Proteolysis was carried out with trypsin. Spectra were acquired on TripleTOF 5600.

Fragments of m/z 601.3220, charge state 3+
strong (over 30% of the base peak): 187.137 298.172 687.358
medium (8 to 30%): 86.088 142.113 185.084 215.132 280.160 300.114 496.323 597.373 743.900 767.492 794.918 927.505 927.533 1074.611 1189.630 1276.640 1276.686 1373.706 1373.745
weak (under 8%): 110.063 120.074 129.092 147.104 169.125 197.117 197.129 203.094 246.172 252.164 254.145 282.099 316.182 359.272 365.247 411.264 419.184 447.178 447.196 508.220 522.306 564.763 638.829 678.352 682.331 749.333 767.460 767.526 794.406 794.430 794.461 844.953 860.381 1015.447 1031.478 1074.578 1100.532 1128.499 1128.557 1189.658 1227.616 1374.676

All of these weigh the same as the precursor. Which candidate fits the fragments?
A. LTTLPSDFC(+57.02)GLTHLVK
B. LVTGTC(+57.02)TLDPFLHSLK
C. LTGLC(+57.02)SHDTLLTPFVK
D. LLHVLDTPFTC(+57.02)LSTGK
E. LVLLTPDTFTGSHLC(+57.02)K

Answer: A
Matches (b and y ions) = 14 for A, 2 for B, 3 for C, 1 for D and 2 for E.

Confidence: firm, 99%
Fragment annotation:
y3	359.27
y4	496.32
y5	597.37
y7	767.49
y8	927.51
y9	1074.58
y10	1189.63
y11	1276.64
y11^2	638.83
y12	1373.71
y12^2	687.36
y13^2	743.90
y14^2	794.41
y15^2	844.95
b3	316.18
y12-H2O^2	678.35
b2-H2O	197.13
b3-H2O	298.17
b4-H2O	411.26